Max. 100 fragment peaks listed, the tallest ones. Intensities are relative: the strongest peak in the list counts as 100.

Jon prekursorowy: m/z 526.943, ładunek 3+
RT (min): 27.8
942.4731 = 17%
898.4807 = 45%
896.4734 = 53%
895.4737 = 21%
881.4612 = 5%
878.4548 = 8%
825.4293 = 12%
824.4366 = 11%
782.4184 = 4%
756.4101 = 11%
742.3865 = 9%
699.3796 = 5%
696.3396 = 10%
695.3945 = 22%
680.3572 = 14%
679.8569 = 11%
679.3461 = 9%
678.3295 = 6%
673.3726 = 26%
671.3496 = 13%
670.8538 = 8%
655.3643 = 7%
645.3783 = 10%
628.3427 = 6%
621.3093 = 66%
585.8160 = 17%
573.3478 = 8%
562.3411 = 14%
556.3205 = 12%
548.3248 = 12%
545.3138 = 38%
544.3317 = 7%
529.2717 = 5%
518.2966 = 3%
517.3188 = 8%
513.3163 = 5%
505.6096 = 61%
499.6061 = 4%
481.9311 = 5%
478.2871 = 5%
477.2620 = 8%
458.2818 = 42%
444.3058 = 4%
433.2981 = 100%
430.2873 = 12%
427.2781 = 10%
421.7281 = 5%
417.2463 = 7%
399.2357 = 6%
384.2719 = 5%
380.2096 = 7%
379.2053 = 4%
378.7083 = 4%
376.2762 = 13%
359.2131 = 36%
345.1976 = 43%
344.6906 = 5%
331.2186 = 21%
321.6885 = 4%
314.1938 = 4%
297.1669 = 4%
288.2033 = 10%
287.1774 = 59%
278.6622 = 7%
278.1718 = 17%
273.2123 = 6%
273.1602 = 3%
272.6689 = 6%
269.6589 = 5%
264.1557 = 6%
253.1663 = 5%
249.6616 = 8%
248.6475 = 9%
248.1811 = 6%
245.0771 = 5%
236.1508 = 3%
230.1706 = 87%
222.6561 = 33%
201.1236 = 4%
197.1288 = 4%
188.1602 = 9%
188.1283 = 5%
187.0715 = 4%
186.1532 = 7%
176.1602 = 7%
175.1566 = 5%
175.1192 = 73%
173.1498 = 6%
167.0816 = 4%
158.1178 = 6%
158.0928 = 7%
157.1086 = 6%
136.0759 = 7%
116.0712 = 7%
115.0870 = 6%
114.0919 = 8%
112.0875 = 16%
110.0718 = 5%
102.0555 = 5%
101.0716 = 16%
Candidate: [TMT6plex]-DLSQM[Oxidation]ADELRR
Certainty: 99%
PTMs: a TMT 6/10/11-plex tag on the N-terminus and oxidation on M5 | Molecular formula: C61[13C]4H112N19[15N]O23S | Calculated mass: 1577.8034 Da | Backbone bonds with an ion: 10 of 10 | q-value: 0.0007
Annotation:
| m/z | ion |
|---|---|
| 101.0716 | immonium Q |
| 102.0555 | immonium E |
| 112.0875 | immonium R-NH3 |
| 157.1086 | y1-H2O |
| 158.0928 | y1-NH3 |
| 175.1192 | y1 |
| 222.6561 | y3++ |
| 230.1706 | tag ion |
| 278.1718 | y4-H2O++ |
| 278.6622 | y4-NH3++ |
| 287.1774 | y4++ |
| 314.1938 | y2-NH3 |
| 331.2186 | y2 |
| 344.6906 | y5++ |
| 345.1976 | b1 |
| 380.2096 | y6++ |
| 399.2357 | internal ELR |
| 427.2781 | y3-NH3 |
| 430.2873 | a2 |
| 444.3058 | y3 |
| 458.2818 | b2 |
| 505.6096 | precursor-CH4SO+++ |
| 517.3188 | a3 |
| 545.3138 | b3 |
| 556.3205 | y4-NH3 |
| 573.3478 | y4 |
| 645.3783 | a4 |
| 655.3643 | b4-H2O |
| 671.3496 | y5-NH3 |
| 673.3726 | b4 |
| 742.3865 | y6-NH3 |
| 756.4101 | b5-CH4SO |
| 942.4731 | b7-CH4SO |

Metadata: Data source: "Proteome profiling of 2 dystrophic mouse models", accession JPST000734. This one is from Mus musculus. Sample details: strain: C57BL/6 background; material: tibialis anterior muscle; health: mixed: healthy and Duchenne muscular dystrophy models; multiplexed genotypes: wild type, mdx, mdx52 (3 mice each); fraction: IEF fraction 42. Protease: trypsin. How were the spectra acquired? On Q Exactive, using HCD.